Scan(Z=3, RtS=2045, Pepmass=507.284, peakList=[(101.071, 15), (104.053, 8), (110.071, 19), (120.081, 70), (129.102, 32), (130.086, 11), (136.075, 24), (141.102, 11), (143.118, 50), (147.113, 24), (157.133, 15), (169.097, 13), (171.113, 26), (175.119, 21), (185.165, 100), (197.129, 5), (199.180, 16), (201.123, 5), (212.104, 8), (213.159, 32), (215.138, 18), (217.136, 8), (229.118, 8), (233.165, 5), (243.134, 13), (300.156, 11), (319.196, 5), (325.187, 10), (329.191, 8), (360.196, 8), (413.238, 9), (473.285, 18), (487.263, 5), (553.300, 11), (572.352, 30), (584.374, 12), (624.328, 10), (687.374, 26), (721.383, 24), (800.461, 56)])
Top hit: AVELITATPAYATAK - 99%
Mods: none
Formula: C69H114N16O22
Theoretical neutral mass: 1518.8294 Da
Bonds covered: 8 of 14
Source protein: Uncharacterized protein (PCOR1329_LOCUS48630, A0ABN9UJZ3)
Residues whose order the peaks leave open: A1-V2, I5-T8, Y11-A12, T13-A14
Ion assignments: y1-H2O = 129.102, y1-NH3 = 130.086, imm. Y = 136.075, a2 = 143.118, y1 = 147.113, b2 = 171.113, y2-NH3 = 201.123, b3 = 300.156, y3 = 319.196, b4 = 413.238, y5 = 553.300, y6 = 624.328, y7 = 721.383

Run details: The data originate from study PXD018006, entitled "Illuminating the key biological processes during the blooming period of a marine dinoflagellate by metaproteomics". Biological source: Prorocentrum donghaiense. Recorded for this sample: material: cells (field phytoplankton); setting: coastal sea, dinoflagellate bloom area; extract: tryptic peptides, high-pH reversed-phase fraction. The digestion used trypsin. Instrument: Q Exactive HF; fragmentation: HCD.